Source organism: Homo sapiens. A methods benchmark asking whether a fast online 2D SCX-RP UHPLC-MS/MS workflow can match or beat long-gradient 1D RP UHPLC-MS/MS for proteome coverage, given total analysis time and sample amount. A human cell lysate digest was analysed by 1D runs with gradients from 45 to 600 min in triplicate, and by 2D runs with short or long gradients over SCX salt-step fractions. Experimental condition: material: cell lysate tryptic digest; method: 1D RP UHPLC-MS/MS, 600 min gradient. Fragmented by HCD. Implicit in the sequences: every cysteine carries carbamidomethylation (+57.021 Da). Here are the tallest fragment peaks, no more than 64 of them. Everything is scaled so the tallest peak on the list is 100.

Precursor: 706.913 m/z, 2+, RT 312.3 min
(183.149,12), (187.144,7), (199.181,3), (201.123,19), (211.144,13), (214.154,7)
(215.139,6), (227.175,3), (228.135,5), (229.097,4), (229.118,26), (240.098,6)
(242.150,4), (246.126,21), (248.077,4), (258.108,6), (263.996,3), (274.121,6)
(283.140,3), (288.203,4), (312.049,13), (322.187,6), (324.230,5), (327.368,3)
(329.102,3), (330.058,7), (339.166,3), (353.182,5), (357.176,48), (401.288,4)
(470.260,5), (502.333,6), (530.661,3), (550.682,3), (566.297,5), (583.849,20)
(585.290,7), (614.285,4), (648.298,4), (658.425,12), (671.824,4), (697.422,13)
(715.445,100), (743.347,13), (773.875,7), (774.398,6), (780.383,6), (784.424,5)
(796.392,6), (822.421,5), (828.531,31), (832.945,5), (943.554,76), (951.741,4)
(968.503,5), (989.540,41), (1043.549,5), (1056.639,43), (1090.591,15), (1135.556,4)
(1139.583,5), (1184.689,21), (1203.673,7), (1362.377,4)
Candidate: VEQIDIGGVTLLR
Probability correct: 99%
Modifications: none; Formula: C62H109N17O20; Matched intensity: 62%; Backbone bonds with an ion: 9 of 12; Protein's organism: Homo sapiens; Measured neutral mass: 1411.811 Da
Peak labels: y2 = 288.20 | y3 = 401.29 | y4 = 502.33 | y6 = 658.43 | y7 = 715.45 | y8 = 828.53 | y9 = 943.55 | y10 = 1056.64 | y11 = 1184.69 | b2 = 229.12 | b3 = 357.18 | b4 = 470.26 | b5 = 585.29 | y11-H2O(2+) = 583.85 | b3-H2O = 339.17 | a2 = 201.12 | TL-CO internal = 187.14 | LL-CO internal = 199.18 | QI-CO internal = 214.15 | TL internal = 215.14 | LL internal = 227.18 | IGG internal = 228.14 | EQ-H2O internal = 240.10 | QI internal = 242.15 | EQ internal = 258.11